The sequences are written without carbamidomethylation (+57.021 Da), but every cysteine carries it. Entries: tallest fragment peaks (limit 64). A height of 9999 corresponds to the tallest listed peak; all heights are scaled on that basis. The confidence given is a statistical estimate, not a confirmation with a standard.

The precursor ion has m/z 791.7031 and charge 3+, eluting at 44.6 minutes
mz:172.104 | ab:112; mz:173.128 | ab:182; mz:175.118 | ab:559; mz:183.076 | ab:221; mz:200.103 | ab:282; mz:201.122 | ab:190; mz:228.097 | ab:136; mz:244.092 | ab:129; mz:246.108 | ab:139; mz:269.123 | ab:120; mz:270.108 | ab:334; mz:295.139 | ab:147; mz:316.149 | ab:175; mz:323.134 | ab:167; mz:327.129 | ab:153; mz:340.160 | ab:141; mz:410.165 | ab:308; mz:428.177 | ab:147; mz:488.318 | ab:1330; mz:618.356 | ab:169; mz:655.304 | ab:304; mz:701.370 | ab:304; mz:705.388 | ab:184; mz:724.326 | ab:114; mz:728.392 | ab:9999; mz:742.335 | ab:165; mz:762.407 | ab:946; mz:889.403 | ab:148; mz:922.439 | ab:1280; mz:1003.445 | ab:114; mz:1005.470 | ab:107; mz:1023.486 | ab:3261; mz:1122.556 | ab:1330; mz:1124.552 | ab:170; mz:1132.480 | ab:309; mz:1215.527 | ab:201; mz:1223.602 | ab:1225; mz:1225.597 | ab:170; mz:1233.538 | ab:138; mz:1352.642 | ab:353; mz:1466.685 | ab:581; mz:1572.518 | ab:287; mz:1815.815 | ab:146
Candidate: QASASLDSFNETVTCGSESVKR (confidence 0.99)
Mods: only the fixed ones
Chemical formula: C96H157N29O39S
Calculated mass: 2372.0914 Da
Mass error: -1.7 ppm
Bond coverage: 12 of 21
Protein: Mucin-5AC-like (G4VSD6)
Location: 188-209
Organism: Schistosoma mansoni
Measured neutral mass: 2372.087 Da
Peak annotations: 175.118 (y1 +R) | 618.356 (y5) | 705.388 (y6 +S) | 762.407 (y7 +G) | 922.439 (y8 +C) | 1023.486 (y9 +T) | 1122.556 (y10 +V) | 1223.602 (y11 +T) | 1352.642 (y12 +E) | 1466.685 (y13 +N) | 1815.815 (y16 +DSF) | 200.103 (b2 +QA) | 1005.470 (y9-H2O) | 183.076 (b2-NH3) | 269.123 (b3-H2O) | 270.108 (b3-NH3) | 340.160 (b4-H2O) | 428.177 (b5-NH3) | 655.304 (b7-H2O) | 742.335 (b8-H2O) | 889.403 (b9-H2O) | 1003.445 (b10-H2O) | 1132.480 (b11-H2O) | 1233.538 (b12-H2O) | 173.128 (int(SL-CO)) | 201.122 (int(SL)) | 228.097 (int(SAS-H2O)) | 244.092 (int(NE)) | 246.108 (int(SAS)) | 316.149 (int(SLD))

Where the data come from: Sample origin: Schistosoma mansoni. Recorded for this sample: material: esophageal fragment of adult worm; time: adult, 45 days after mouse infection. Proteins were cut into peptides with trypsin. Spectra were acquired on Q Exactive HF.